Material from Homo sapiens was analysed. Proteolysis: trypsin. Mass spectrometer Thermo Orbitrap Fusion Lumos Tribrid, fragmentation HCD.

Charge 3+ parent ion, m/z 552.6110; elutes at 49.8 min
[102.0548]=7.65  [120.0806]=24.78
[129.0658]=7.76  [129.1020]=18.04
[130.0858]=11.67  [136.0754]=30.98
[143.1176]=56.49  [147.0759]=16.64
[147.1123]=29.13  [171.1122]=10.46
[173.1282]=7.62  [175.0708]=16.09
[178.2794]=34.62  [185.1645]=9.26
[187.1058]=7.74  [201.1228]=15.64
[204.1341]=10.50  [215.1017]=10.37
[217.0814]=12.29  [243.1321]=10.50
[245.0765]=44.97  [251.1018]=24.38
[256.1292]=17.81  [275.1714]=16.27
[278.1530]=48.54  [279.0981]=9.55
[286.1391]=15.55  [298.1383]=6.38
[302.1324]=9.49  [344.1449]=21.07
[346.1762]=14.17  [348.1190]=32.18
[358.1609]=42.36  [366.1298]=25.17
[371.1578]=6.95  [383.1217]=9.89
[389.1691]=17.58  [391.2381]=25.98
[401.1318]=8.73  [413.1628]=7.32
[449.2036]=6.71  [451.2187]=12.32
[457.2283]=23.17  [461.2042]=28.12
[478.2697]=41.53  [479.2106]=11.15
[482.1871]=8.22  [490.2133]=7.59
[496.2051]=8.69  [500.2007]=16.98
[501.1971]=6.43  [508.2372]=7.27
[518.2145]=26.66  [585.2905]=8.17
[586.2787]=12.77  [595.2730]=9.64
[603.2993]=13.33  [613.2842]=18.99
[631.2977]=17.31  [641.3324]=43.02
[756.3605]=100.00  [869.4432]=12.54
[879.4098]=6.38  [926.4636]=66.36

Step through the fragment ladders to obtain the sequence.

The precursor's neutral mass is 1654.811 Da, given m/z 552.6110 and charge 3+.

y ladder, starting at 19.018 for water plus a proton, read from the C-terminus:
y1 147.1123: +128.0945 = K
y2 278.1530: +131.0407 = M
y3 391.2381: +113.0851 = L/I
y4 478.2697: +87.0316 = S
y5 641.3324: +163.0627 = Y
y6 756.3605: +115.0281 = D
y7 869.4432: +113.0827 = L/I
y8 926.4636: +57.0204 = G
From the end of the y ladder to the whole peptide (MH+): 729.35 = an unassigned stretch

b ladder, starting at 1.007 for a proton, read from the N-terminus:
b2 175.0708: +174.0635 = tentatively S + S
b4 389.1691: +214.0983 = a mass that would fit D + V
b5 518.2145: +129.0454 = E
b6 631.2977: +113.0832 = L/I

b 631.2977 plus y 926.4636 differs from the neutral mass plus two protons by 99.06 = V

These steps get as far as [174.0635 Da][214.0983 Da]ELVGLDYSLMK, leaving the gaps open. Read L as L or I.

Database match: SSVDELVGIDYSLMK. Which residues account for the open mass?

The gap of 174.0635 is SS, calculated 174.064.
The gap of 214.0983 is VD, calculated 214.095.
Total: 1654.812 Da calculated, 1654.811 Da from the precursor.

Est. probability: 99%
Peak assignments:
- y6, 756.3605
- y8, 926.4636
- internal GI-28, 143.1176
- y2, 278.1530
- internal DE, 245.0765
- y5, 641.3324
- internal DEL, 358.1609
- y4, 478.2697
- internal DYS-18, 348.1190
- imm(Y), 136.0754
- y1, 147.1123
- b5, 518.2145
- y3, 391.2381
- internal DYS, 366.1298
- internal YS, 251.1018
- internal VDEL, 457.2283
- internal VDE, 344.1449
- b6-18, 613.2842
- y1-18, 129.1020
- b3-18, 256.1292
- b4, 389.1691
- b6, 631.2977
- b5-18, 500.2007
- a2, 147.0759
- b2, 175.0708
- internal SL, 201.1228
- internal GID, 286.1391
- a6, 603.2993
- y7, 869.4432
- internal DE-28, 217.0814
- y1-17, 130.0858
- internal IDYS, 479.2106
- internal EL, 243.1321
- internal GI, 171.1122
- internal VD, 215.1017
- internal DY, 279.0981
- internal SVD, 302.1324
- internal SV, 187.1058
- imm(E), 102.0548
- internal SL-28, 173.1282
- a5, 490.2133
- b4-18, 371.1578
- internal GIDY, 449.2036